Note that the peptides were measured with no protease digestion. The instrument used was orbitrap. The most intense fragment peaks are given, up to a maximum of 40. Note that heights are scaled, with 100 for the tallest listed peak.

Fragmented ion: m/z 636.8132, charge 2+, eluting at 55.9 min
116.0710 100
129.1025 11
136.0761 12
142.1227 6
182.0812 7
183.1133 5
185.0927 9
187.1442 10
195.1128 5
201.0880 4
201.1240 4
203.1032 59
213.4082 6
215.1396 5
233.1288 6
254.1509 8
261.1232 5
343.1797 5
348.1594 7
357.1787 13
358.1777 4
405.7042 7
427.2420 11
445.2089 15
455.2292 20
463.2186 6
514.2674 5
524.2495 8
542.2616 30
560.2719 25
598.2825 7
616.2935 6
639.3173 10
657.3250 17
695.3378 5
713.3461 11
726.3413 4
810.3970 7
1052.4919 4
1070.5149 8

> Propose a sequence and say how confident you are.
LSAEQSPPPYSP
Confidence: very high, 99%

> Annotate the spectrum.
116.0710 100 y1
129.1025 11 ?
136.0761 12 imm(Y)
142.1227 6 ?
182.0812 7 ?
183.1133 5 b2-H2O
185.0927 9 y2-H2O
187.1442 10 ?
195.1128 5 int(PP)
201.0880 4 int(AE)
201.1240 4 b2
203.1032 59 y2
213.4082 6 ?
215.1396 5 ?
233.1288 6 int(PY-CO)
254.1509 8 b3-H2O
261.1232 5 int(PY)
343.1797 5 ?
348.1594 7 y3-H2O
357.1787 13 ?
358.1777 4 int(PPY)
405.7042 7 ?
427.2420 11 ?
445.2089 15 y4-H2O
455.2292 20 int(PPPY)
463.2186 6 y4
514.2674 5 ?
524.2495 8 ?
542.2616 30 y5-H2O
560.2719 25 y5
598.2825 7 b6-H2O
616.2935 6 b6
639.3173 10 y6-H2O
657.3250 17 y6
695.3378 5 b7-H2O
713.3461 11 b7
726.3413 4 y7-H2O
810.3970 7 b8
1052.4919 4 ?
1070.5149 8 b10

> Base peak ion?
m/z 116.0710 represents y1, namely the last residue (P), charge 1+.

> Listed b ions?
b2, b6, b7, b8 and b10.